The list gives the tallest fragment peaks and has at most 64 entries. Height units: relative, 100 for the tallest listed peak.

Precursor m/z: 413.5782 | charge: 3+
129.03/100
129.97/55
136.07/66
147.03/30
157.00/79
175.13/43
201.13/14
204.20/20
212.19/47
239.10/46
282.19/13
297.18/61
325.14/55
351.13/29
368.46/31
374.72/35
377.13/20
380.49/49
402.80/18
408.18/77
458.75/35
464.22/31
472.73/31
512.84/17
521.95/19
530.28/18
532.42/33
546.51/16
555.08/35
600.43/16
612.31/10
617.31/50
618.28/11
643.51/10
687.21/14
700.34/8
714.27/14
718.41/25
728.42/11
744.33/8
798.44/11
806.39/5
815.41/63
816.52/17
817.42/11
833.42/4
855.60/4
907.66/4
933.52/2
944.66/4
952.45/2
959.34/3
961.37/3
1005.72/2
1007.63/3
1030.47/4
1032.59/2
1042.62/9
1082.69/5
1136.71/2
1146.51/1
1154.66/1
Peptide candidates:
1. VPGGLPTSNLRK	0.99
PTMs: none | Formula: C54H95N17O16 | Theoretical neutral mass: 1237.7143 Da | Matched intensity: 38% | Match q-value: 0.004 | From protein: Neuron navigator 1 (Nav1, Q8CH77) | Residues: 79-90 | Protein's organism: Mus musculus | Residues the ladder does not order: G3-L5, N9-R11
Peak annotations:
| m/z | ion |
|---|---|
| 129.03 | y1-H2O |
| 147.03 | y1 |
| 351.13 | y6-NH3²⁺ or y6-H2O²⁺ |
| 380.49 | y11³⁺ |
| 408.18 | y7²⁺ |
| 512.84 | y10-H2O²⁺ |
| 521.95 | y10²⁺ |
| 530.28 | y4 |
| 600.43 | y5-NH3 |
| 617.31 | y5 |
| 618.28 | y5 M+1 |
| 700.34 | y6-H2O |
| 718.41 | y6 |
| 798.44 | y7-NH3 |
| 806.39 | b9-NH3 |
| 815.41 | y7 |
| 816.52 | y7 M+1 |
| 1042.62 | y10 |

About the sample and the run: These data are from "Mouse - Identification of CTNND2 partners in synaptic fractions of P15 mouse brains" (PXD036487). The sample is from Mus musculus. The sample: strain: Swiss; material: brain synaptic membrane fraction; time: postnatal day 15. Enzyme used for proteolysis: trypsin. Fragmentation by HCD; spectra measured on Orbitrap Fusion. MS2 resolution: low (0.5 m/z tolerance).